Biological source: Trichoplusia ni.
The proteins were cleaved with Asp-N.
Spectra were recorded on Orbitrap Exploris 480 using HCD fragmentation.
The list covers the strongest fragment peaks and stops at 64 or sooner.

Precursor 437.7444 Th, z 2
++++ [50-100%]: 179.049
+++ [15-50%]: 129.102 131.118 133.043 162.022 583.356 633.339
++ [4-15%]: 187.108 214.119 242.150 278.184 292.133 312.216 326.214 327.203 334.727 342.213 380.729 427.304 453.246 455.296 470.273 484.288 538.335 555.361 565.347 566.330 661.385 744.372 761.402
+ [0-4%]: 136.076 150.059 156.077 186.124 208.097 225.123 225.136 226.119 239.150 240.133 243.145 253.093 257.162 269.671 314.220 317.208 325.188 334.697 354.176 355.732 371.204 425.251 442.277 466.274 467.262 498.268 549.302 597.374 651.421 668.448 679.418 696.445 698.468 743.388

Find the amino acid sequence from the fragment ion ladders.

The precursor ion (m/z 437.7444, charge 2+) has a neutral mass of 873.474 Da.

Reading the y ions from the C-terminus, with water plus a proton (19.018) as the start:
y1 179.049: +160.031 = C(+57.02)
y2 292.133: +113.084 = L/I
y? 633.339: +341.206 = an unassigned stretch
y? 761.402: +128.063 = Q
Gap from the last y ion to MH+: 113.08 = L/I

Start at 1.007 (a proton) and follow the b series from the N-terminus:
b2 242.150: +241.143 = a gap that may be L/I + Q (this step gives no order)
b4 484.288: +242.138 = a gap that may be E + L/I, or K + N (this step gives no order)
b5 583.356: +99.068 = V
b6 696.445: +113.089 = L/I
Gap between the last b ion and the whole peptide (MH+, less water): 160.03 = C(+57.02)

So far the sequence reads LQ<gap 242.138>VLC(+57.02), with masses in place of the unread parts. Mass does not tell L from I, so L stands for either.

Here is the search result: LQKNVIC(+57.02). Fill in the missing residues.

- KN: calculated 242.138, observed 242.138
Whole peptide: calculated 873.474 Da, measured 873.474.

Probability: 0.99
Ion assignments:
133.043,imm. C(cam)
179.049,y_1
186.124,int NV-CO
214.119,int NV
225.123,b_2-NH3
242.150,b_2
243.145,int KN
257.162,int QK
292.133,y_2
327.203,int NVI
342.213,int KNV
371.204,int QKN
455.296,int KNVI
466.274,b_4-H2O
467.262,b_4-NH3
470.273,int QKNV
484.288,b_4
555.361,a_5
565.347,b_5-H2O
566.330,b_5-NH3
583.356,b_5
633.339,y_5
668.448,a_6
679.418,b_6-NH3
696.445,b_6
744.372,y_6-NH3
761.402,y_6